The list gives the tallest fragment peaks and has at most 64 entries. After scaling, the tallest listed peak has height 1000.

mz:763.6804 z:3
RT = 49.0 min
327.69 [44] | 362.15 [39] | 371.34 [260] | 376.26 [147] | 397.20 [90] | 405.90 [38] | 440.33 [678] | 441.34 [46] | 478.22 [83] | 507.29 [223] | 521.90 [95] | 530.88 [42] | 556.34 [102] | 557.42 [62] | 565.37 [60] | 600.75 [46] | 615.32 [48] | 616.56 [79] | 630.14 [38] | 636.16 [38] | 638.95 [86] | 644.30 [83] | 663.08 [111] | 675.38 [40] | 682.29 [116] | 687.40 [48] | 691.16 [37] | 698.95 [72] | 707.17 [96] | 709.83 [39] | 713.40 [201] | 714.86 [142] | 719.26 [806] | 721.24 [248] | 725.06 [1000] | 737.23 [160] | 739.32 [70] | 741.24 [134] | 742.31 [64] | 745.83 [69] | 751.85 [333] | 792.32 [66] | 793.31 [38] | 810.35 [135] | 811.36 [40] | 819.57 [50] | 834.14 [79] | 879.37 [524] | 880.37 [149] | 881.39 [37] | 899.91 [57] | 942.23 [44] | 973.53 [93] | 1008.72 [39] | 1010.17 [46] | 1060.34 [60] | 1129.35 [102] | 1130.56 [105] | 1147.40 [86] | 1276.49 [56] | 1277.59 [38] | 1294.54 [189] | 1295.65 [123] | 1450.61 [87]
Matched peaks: {"y1": 376.26, "y2": 507.29, "y3": 644.30, "y4(2+)": 371.34, "y8(2+)": 615.32, "b3": 636.16, "b5": 810.35, "b6": 973.53, "b7": 1060.34, "b7(2+)": 530.88, "b8": 1147.40, "b9": 1294.54, "y13-H2O(2+)": 899.91, "b5-H2O": 792.32, "b7-H2O(2+)": 521.90, "b8-H2O(2+)": 565.37, "b9-H2O": 1276.49, "b9-H2O(2+)": 638.95, "b10-H2O(2+)": 682.29, "b11-H3PO4": 1450.61, "b5+i": 811.36, "b9-H2O+i": 1277.59, "b9+i": 1295.65}
Best candidate: [+229.1629]-ENYSSYSSFSS[+79.9663]PHMK[+229.1629] (possible, 55%) or [+229.1629]-ENYSSYSSFS[+79.9663]SPHMK[+229.1629] (possible, 40%)
Protein: DBIRD complex subunit ZNF326 (ZNF326, Q5BKZ1); Location: 152-166

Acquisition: The sample is from Homo sapiens. Experimental condition: strain: HEK293T; material: cells; extract: phosphopeptide enrichment (Fe-NTA); fraction: 5. The proteins underwent trypsin digestion. The peptide ions were fragmented by CID; the mass spectrometer was Orbitrap Fusion Lumos. Expect fragment mass errors of up to 0.5 m/z.